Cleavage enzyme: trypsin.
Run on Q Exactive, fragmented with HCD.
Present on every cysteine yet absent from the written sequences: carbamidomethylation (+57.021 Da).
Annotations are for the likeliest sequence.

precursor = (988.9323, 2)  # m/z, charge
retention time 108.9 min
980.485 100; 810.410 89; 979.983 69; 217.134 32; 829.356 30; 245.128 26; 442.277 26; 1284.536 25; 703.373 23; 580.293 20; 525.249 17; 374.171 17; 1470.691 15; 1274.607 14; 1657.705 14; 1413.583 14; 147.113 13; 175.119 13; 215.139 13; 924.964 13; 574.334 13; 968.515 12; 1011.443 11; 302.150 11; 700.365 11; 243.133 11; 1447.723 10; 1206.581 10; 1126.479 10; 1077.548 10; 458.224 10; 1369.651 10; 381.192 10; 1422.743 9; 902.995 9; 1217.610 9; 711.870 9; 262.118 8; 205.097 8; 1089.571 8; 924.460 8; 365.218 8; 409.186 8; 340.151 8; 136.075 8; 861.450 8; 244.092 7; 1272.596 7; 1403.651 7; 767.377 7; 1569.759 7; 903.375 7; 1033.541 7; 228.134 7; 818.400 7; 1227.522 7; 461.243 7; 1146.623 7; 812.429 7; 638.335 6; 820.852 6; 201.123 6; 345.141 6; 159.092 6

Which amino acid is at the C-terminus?
Lysine, K.

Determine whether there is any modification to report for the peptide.
No.

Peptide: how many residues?
A total of 17 residues.

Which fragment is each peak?
147.113: y1
365.218: y3
525.249: y4
638.335: y5
767.377: y6
1011.443: y8
1126.479: y9
1227.522: y10
1284.536: y11
1413.583: y12
1657.705: y14
829.356: y14²⁺
201.123: y2-NH3
302.150: b3-H2O

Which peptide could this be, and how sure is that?
- ATFPFEGTDEDEICFAK (99%)

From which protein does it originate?
Rho guanine nucleotide exchange factor 7 (NEMVEDRAFT_v1g245940, A7SKW6), residues 178 to 194.

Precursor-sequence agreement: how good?
Against the calculated m/z of 988.9328, the error is -0.5 ppm.

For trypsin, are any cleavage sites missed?
The peptide contains none.